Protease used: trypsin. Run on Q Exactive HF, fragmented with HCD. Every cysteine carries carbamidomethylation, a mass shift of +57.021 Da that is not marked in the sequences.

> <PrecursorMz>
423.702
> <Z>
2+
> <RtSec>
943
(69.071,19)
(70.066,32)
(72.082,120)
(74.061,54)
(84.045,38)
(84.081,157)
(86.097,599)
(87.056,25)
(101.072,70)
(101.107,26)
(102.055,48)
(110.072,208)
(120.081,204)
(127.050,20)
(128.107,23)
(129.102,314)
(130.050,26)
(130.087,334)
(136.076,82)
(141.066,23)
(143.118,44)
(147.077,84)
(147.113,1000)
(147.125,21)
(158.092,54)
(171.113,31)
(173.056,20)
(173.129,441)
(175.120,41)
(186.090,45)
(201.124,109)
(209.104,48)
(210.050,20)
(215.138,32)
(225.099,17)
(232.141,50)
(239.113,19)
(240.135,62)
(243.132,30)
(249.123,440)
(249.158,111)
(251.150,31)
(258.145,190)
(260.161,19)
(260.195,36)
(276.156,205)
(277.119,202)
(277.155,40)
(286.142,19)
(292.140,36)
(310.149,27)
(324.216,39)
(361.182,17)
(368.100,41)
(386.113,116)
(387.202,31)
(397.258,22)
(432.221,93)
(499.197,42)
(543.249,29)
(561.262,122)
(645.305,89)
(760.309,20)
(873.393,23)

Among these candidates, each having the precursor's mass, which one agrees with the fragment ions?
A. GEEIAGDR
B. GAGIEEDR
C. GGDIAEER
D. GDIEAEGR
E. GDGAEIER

Answer D: GDIEAEGR. b and y ions matched to peaks: 1 for A, 2 for B, 2 for C, 7 for D and 3 for E.

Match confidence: confident, 98%
Peak identities: 86.097 (Imm-L/I); 258.145 (a3); 561.262 (y5); 432.221 (y4); 158.092 (y1-NH3); 232.141 (y2); 102.055 (Imm-E); 175.120 (y1); 84.045 (Imm-E-H2O); 543.249 (y5-H2O); 173.056 (b2); 286.142 (b3); 361.182 (y3)